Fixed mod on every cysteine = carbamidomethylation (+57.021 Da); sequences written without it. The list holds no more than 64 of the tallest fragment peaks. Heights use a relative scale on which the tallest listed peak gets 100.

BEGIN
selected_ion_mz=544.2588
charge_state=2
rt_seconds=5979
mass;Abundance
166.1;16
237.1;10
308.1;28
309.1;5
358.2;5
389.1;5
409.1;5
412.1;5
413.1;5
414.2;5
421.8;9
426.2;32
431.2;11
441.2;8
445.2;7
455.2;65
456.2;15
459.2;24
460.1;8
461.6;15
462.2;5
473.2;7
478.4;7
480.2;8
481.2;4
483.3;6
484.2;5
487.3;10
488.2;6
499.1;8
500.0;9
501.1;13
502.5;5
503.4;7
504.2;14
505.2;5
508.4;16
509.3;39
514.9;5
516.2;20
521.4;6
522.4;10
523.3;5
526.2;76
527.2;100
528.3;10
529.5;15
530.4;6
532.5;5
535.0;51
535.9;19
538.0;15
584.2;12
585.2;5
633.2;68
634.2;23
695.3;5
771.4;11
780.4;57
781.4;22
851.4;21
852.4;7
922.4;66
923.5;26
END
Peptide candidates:
  FDQIEFAAF (high, 99%)
Molecular formula: C53H70N10O15; Error: +0.8 ppm; Matched intensity: 46%; Bond coverage: 5 of 8; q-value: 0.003; Measured neutral mass: 1086.503 Da; Specificity: one end was not made by the enzyme; Order not shown by the fragments: F1-I4
Fragment annotation: b5+ 633.2, b8+ 922.4, y4+ 455.2, b6+ 780.4, precursor-H2O++ 535.0, y3+ 308.1, b8+ 13C 923.5, b5+ 13C 634.2, b6+ 13C 781.4, b7+ 851.4, y1+ 166.1, y4+ 13C 456.2, b4+ 504.2, y5+ 584.2, y2+ 237.1, b7+ 13C 852.4, b4+ 13C 505.2, y5+ 13C 585.2

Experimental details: Taxon: Escherichia coli. The sample: method: C18 nanoLC, Orbitrap Fusion Lumos, positive mode, DDA CID. Digest: trypsin. Note that fragmentation was by CID. Fragment masses are of low resolution, good to about 0.5 m/z.